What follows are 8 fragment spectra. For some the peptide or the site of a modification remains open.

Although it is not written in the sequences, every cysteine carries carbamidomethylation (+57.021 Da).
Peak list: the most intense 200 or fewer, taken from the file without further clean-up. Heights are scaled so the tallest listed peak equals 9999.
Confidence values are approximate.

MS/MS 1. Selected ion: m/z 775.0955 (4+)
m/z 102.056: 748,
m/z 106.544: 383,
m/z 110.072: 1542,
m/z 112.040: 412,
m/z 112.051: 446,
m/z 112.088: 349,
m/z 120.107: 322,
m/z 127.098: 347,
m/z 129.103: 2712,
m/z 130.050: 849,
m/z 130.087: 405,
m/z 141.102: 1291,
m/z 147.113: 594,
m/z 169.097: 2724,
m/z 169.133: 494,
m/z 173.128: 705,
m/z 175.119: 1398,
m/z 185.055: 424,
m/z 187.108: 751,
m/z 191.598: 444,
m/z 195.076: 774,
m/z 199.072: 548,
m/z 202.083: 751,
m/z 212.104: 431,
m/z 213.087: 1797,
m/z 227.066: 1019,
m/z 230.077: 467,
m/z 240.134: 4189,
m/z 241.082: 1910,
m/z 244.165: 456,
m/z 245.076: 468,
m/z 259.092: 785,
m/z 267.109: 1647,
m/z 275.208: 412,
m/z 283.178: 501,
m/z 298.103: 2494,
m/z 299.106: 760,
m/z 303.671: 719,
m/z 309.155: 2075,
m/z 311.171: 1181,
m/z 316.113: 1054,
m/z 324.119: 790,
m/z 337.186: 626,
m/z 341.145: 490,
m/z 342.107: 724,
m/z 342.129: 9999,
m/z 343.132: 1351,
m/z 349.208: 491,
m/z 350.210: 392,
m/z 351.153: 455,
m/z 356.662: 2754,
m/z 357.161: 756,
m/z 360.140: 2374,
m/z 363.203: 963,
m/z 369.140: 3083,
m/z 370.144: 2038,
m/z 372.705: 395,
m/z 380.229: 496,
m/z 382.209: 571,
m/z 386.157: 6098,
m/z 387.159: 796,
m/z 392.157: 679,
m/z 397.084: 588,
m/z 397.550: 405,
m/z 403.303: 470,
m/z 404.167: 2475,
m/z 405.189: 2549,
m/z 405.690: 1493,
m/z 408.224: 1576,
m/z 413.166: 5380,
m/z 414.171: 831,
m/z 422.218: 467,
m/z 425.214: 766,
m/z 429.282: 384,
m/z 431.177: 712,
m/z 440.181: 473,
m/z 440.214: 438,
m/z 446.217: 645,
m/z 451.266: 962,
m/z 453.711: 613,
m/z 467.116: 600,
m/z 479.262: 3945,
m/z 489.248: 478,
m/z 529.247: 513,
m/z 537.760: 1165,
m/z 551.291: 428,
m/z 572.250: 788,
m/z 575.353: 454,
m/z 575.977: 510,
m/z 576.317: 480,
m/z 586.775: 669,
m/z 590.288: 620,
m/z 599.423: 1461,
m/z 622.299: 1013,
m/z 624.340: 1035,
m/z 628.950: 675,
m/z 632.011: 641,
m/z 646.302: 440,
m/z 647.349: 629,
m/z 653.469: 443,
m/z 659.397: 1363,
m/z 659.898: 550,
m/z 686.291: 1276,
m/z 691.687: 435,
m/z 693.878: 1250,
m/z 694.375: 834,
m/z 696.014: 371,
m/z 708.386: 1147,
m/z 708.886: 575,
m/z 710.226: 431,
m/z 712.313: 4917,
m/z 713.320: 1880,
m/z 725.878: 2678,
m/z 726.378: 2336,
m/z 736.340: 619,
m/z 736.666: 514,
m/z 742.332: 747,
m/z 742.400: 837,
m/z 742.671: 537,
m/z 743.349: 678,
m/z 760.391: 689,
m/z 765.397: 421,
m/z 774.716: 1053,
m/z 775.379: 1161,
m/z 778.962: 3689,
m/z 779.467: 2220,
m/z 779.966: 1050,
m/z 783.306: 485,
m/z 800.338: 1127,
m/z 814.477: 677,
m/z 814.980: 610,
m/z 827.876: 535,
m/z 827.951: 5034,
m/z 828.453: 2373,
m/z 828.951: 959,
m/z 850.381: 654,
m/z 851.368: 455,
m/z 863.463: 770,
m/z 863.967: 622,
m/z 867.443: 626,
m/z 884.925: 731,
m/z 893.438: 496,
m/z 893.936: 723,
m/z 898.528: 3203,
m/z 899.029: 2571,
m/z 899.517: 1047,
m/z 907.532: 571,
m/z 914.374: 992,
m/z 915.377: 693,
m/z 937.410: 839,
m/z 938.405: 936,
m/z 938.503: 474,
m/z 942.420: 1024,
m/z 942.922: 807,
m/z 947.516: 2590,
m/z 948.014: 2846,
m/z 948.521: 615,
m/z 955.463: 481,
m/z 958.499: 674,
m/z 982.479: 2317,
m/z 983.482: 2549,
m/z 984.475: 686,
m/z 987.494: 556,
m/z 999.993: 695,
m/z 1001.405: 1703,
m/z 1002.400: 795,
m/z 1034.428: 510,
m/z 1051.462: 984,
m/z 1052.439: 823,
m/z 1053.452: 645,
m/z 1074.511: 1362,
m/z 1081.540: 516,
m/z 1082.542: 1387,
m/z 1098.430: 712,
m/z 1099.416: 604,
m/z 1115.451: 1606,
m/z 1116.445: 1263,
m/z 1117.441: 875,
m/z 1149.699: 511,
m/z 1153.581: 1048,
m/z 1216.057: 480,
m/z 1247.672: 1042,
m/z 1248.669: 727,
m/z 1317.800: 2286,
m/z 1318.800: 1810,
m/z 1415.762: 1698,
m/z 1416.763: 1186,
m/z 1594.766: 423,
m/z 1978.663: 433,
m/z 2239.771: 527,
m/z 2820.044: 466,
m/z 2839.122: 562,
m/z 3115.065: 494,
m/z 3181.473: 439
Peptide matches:
#1 HEHPPNPPVS(+79.97)PGKTVNDVNSNNNM(+15.99)SYR (0.95)
Calculated monoisotopic mass: 3096.3509 Da | Intensity explained: 28% | Precursor neutral mass: 3096.353 Da
Assigned peaks: 175.119: y1 +R | 425.214: y3 +SY | 572.250: y4 +M(+15.99) | 686.291: y5 +N | 800.338: y6 +N | 914.374: y7 +N | 1001.405: y8 +S | 1115.451: y9 +N | 267.109: b2 +HE | 404.167: b3 +H | 712.313: b6 +PPN | 356.662: b6 2+ | 405.189: b7 2+ +P | 453.711: b8 2+ +P | 942.420: b17 2+ | 622.299: y5-CH4SO | 736.340: y6-CH4SO | 783.306: y6-NH3 | 392.157: y6-NH3 2+ | 850.381: y7-CH4SO | 937.410: y8-CH4SO | 1051.462: y9-CH4SO | 1098.430: y9-NH3 | 386.157: b3-H2O | 987.494: b9-H2O | 1074.511: b10-H3PO4 | 537.760: b10-H3PO4 2+ | 893.438: b17-H3PO4 2+ | 999.993: b19-H3PO4 2+ | 283.178: int(PGK) | 309.155: int(PPN) | 343.132: int(NNN) | 408.224: int(NPPV) | 446.217: int(HPPN) | 646.302: int(PVS(+79.97)PGK) | 102.056: immonium E | 110.072: immonium H | 112.088: immonium R-NH3 | 357.161: b6 2+ isotope | 387.159: b3-H2O isotope | 405.690: b7 2+ isotope | 713.320: b6 isotope | 893.936: b17-H3PO4 2+ isotope | 915.377: y7 isotope | 938.405: y8-CH4SO isotope | 942.922: b17 2+ isotope | 1002.400: y8 isotope | 1099.416: y9-NH3 isotope | 1116.445: y9 isotope | 1117.441: y9 2nd isotope

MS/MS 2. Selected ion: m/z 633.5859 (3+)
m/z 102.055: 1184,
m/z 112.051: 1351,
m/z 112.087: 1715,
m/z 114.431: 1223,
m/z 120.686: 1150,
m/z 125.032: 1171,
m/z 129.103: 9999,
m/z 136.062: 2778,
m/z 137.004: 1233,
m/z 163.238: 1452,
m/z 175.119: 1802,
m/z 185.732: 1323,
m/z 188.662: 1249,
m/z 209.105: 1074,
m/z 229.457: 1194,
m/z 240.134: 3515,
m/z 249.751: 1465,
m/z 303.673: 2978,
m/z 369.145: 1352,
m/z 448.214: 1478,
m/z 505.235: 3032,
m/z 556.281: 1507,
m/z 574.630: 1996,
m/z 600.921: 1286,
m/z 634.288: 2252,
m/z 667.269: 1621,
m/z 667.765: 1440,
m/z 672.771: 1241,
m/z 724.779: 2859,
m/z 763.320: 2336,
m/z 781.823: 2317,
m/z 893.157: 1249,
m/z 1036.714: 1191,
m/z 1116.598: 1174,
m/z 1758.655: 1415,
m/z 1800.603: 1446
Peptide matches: no peptide assigned
Precursor neutral mass: 1897.736 Da

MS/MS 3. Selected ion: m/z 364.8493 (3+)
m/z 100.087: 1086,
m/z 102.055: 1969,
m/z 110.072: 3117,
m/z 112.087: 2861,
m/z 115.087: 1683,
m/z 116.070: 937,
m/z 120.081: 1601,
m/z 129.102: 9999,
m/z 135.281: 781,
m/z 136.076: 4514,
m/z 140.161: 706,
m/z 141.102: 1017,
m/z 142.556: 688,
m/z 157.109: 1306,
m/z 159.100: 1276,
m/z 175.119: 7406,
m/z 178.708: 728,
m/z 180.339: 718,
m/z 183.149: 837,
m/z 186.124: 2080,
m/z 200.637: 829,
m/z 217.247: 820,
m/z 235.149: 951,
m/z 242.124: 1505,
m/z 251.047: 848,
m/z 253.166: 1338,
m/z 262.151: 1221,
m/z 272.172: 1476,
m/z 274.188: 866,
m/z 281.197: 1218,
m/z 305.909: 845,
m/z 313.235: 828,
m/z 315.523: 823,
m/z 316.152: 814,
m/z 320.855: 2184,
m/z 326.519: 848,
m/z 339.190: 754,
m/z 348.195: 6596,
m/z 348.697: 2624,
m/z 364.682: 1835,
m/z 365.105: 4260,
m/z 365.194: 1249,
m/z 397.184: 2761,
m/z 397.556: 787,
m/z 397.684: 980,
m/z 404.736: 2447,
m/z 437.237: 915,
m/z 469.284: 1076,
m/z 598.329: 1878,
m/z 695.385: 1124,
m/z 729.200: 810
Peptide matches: no reliable match
Precursor neutral mass: 1091.526 Da

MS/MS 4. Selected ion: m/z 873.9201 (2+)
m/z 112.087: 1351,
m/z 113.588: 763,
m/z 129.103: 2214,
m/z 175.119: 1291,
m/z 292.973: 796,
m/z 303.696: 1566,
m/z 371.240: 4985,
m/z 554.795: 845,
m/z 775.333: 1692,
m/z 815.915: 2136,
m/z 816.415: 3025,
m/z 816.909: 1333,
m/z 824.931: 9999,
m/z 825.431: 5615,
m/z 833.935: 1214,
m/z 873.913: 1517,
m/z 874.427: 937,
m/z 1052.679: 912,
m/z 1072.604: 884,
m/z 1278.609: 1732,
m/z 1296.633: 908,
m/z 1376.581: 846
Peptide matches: no confident match
Precursor neutral mass: 1745.826 Da

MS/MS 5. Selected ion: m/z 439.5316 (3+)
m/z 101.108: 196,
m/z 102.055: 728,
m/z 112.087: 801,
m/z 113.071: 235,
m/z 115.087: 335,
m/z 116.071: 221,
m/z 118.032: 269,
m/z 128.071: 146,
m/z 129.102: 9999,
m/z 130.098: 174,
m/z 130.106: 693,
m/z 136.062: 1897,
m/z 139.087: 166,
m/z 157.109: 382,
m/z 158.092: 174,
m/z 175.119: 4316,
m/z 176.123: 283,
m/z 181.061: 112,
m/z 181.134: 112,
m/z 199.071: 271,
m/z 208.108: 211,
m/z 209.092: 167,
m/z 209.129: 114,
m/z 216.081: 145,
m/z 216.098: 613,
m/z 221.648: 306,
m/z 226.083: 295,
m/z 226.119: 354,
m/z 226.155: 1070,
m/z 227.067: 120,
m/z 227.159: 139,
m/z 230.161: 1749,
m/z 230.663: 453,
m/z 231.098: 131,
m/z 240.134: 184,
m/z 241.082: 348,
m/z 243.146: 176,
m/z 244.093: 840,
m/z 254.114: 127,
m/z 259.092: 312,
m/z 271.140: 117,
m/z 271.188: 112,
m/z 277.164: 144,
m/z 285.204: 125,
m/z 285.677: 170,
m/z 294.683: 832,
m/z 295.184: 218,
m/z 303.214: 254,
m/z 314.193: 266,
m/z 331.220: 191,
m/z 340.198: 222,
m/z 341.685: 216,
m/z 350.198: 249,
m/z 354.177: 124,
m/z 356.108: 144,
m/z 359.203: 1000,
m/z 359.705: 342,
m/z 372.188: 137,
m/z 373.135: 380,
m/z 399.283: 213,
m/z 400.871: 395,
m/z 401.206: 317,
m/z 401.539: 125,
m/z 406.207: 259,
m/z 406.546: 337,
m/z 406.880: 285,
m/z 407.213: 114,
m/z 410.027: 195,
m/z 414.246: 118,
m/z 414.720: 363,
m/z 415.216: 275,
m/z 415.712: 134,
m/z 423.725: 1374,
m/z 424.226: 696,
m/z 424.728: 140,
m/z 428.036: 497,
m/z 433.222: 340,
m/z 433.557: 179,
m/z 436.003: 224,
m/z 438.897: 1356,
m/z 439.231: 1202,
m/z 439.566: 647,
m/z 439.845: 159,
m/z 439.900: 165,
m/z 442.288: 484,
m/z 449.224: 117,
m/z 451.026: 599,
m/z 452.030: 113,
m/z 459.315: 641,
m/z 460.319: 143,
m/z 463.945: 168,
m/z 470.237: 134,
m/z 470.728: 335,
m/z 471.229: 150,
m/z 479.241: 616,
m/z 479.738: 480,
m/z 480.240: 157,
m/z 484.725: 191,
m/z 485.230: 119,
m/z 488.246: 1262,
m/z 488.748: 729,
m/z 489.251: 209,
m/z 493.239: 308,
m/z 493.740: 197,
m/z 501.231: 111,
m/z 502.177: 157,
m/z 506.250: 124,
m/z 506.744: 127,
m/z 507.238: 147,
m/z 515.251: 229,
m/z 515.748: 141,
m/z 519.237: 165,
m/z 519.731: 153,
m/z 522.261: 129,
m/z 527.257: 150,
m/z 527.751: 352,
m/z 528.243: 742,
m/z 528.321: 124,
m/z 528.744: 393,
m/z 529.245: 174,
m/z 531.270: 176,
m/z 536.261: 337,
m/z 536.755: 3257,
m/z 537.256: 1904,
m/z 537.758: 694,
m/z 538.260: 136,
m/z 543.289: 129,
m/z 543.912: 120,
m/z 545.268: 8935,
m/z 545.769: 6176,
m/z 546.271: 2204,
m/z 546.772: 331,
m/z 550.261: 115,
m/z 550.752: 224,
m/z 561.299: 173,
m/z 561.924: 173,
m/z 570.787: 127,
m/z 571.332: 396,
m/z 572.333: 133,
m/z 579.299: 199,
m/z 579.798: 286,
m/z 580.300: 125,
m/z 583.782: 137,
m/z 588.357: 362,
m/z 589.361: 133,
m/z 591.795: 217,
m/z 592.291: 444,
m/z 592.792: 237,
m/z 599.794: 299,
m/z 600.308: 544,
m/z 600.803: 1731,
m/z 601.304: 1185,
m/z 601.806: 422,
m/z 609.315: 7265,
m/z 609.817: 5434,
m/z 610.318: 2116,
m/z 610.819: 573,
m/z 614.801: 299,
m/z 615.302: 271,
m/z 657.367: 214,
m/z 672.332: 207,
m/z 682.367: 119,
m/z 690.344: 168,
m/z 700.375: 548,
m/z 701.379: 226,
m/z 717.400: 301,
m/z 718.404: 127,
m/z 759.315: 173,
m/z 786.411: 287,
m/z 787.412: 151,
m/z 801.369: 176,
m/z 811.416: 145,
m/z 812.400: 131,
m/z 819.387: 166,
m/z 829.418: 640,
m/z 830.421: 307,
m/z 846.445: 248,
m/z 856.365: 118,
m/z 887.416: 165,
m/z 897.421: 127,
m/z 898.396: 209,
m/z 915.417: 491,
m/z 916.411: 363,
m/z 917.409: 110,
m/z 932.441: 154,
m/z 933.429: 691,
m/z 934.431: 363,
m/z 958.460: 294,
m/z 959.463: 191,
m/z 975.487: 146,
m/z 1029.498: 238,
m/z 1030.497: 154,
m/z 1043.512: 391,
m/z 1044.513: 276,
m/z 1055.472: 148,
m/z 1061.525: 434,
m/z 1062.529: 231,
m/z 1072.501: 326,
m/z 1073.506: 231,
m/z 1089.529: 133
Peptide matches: unknown
Precursor neutral mass: 1315.573 Da

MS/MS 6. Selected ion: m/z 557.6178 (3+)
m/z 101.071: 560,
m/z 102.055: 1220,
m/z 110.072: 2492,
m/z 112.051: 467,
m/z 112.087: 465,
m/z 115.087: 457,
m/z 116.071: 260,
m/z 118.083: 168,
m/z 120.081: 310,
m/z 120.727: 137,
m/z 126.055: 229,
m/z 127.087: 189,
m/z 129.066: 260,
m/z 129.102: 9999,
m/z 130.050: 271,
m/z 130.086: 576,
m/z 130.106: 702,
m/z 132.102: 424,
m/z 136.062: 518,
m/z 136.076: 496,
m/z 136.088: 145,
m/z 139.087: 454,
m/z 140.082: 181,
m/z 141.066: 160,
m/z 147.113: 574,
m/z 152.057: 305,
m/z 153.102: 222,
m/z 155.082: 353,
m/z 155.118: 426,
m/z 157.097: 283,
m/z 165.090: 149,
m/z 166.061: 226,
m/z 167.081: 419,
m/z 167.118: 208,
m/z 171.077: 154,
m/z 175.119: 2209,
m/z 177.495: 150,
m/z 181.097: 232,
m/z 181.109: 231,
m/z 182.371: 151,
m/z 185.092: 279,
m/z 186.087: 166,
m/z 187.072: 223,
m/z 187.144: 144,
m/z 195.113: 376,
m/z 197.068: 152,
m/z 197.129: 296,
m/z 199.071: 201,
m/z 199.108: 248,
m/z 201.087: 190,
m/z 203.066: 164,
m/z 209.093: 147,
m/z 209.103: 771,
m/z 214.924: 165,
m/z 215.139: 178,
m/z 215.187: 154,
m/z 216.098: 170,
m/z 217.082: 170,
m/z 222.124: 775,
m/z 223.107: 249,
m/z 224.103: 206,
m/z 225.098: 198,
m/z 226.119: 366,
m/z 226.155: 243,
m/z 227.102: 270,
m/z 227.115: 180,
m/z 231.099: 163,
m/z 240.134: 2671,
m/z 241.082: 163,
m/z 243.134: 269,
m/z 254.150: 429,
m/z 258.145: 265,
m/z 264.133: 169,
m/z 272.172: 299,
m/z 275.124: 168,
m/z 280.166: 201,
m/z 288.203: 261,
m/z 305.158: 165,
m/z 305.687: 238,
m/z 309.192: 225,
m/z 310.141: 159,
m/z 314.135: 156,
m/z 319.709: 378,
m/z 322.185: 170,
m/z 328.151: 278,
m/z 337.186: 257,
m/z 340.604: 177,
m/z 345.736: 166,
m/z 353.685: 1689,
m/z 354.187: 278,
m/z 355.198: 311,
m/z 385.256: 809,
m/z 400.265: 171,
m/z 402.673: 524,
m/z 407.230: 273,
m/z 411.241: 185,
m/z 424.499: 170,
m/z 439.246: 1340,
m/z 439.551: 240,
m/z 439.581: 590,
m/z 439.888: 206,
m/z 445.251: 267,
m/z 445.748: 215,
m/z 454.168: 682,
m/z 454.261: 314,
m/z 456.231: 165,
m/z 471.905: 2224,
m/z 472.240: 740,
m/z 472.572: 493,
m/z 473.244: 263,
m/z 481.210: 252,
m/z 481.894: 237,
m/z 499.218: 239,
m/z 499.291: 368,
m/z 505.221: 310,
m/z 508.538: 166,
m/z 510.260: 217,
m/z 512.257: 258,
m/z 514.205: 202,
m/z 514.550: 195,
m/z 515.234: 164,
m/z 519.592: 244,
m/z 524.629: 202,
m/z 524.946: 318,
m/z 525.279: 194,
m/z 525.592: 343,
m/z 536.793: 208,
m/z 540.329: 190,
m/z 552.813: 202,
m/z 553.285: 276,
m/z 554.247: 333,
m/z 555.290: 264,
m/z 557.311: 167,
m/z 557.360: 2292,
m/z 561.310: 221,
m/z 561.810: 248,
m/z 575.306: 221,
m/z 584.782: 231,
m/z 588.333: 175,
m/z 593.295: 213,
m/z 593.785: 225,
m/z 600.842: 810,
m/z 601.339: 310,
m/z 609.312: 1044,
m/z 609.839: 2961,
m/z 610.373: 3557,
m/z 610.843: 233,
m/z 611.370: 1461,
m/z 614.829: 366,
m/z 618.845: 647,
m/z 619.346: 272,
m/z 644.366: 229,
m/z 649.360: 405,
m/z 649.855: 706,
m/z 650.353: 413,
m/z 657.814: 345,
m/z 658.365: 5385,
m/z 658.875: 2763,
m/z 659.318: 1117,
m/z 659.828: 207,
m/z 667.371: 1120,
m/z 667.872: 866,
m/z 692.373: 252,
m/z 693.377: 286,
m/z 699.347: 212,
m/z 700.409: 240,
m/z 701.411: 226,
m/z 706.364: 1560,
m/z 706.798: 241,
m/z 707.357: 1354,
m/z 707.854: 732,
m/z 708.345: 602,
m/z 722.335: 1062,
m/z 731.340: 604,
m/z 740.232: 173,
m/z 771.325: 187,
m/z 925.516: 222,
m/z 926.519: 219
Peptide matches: unidentified
Precursor neutral mass: 1669.832 Da

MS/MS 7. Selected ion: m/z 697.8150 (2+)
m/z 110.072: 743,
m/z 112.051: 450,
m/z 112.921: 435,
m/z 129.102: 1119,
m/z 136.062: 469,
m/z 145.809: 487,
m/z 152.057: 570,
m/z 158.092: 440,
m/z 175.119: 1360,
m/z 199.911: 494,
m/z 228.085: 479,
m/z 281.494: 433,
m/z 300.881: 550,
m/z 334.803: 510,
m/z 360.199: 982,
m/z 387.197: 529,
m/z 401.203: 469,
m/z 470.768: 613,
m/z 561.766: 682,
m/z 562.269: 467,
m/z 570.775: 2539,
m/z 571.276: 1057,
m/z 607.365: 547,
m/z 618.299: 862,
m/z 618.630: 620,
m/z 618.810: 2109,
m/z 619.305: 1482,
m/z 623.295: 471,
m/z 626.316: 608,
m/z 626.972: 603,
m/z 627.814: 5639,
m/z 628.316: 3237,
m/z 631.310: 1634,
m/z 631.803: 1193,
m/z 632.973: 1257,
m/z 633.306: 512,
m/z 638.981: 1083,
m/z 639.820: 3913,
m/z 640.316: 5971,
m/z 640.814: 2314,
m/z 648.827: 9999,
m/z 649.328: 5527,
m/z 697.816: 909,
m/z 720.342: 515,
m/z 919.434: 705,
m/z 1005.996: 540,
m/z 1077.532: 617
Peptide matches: unidentified
Precursor neutral mass: 1393.615 Da

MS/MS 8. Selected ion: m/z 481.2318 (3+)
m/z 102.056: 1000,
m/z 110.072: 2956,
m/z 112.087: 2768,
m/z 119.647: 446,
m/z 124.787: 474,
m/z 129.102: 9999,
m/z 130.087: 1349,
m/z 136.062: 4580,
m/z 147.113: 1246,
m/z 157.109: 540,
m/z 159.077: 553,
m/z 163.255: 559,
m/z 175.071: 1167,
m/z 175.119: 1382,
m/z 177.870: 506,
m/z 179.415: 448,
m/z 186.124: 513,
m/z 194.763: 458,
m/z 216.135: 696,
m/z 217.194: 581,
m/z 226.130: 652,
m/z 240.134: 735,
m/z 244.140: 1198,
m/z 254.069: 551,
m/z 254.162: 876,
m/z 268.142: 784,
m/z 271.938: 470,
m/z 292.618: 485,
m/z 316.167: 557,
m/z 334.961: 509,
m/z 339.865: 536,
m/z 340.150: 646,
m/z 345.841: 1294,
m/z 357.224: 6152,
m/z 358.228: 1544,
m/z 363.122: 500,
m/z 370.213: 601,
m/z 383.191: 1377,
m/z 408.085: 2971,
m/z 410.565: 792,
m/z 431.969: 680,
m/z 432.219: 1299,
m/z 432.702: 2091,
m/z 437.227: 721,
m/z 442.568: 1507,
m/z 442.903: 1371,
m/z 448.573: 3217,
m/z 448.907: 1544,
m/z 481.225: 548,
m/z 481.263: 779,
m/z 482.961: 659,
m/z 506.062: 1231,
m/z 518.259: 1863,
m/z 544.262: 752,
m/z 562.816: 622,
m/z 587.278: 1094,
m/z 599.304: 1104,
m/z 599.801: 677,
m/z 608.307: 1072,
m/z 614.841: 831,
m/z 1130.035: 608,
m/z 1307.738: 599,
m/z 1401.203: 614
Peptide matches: unassigned
Precursor neutral mass: 1440.674 Da

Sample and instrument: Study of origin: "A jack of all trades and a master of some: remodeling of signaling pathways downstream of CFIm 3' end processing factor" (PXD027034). Organism of origin: Homo sapiens. MS/MS acquired on Q Exactive HF.